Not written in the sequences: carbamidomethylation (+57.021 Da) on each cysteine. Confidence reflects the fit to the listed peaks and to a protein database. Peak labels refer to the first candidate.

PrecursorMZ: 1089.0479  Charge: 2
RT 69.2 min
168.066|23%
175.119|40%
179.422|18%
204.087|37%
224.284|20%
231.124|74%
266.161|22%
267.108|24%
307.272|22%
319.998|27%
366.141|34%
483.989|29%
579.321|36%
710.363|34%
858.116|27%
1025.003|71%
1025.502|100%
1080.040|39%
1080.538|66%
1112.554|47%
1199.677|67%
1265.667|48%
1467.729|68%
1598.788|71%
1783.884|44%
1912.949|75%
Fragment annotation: y1 175.119, b2 266.161, HE internal 267.108, b5 579.321, b6 710.363, y19(2+) 1025.003, b9 1025.502, p-H2O(2+) 1080.040, p-NH3(2+) 1080.538, b10 1112.554, y12 1265.667, y14 1467.729, y15 1598.788
Top candidate: KHEALMSDLSAYGSSIQALR - 90%
Calculated monoisotopic mass: 2176.0947 Da; Mass error: -6.2 ppm; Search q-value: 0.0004; Source protein: Spectrin alpha chain, non-erythrocytic 1 (Sptan1, P16546); Position in protein: 931-950; Organism: Mus musculus; Stretches of unproven order: E3-L5, S7-D8, A11-L19

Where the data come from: Taxonomy: Mus musculus. Recorded for this sample: material: brain tryptic digest; dose: 100 ng peptide injected. Proteins were digested with trypsin. The peptide ions were fragmented by HCD; the mass spectrometer was Q Exactive.